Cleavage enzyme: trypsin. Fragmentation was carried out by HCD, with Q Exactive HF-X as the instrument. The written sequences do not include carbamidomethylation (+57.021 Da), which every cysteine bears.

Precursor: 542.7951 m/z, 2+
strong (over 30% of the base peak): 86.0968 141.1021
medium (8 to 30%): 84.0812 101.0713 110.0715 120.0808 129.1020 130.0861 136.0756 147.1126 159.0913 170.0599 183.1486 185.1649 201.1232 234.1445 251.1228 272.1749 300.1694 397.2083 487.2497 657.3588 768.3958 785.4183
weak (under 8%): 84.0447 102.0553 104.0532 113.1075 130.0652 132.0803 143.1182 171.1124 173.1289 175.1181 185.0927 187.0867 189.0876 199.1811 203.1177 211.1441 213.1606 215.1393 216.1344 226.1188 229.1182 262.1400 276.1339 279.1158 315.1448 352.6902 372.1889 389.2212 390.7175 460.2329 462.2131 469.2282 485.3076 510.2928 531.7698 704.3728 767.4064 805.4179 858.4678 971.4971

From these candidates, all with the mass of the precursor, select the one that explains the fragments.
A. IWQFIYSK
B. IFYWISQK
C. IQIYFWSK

The answer is IWQFIYSK, option A. The b and y ion matches total 8 for A, 2 for B and 3 for C.

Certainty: 99%
Peak assignments: 84.0447 is Imm-Q-NH3, 84.0812 is Imm-K-NH3, 86.0968 is Imm-L/I, 101.0713 is Imm-Q, 120.0808 is Imm-F, 129.1020 is y1-H2O, 130.0861 is y1-NH3, 136.0756 is Imm-Y, 147.1126 is y1, 159.0913 is Imm-W, 216.1344 is y2-H2O, 234.1445 is y2, 272.1749 is a2, 276.1339 is internal QF, 300.1694 is b2, 315.1448 is internal WQ, 397.2083 is y3, 462.2131 is internal WQF, 510.2928 is y4, 657.3588 is y5, 767.4064 is y6-H2O, 768.3958 is y6-NH3, 785.4183 is y6, 971.4971 is y7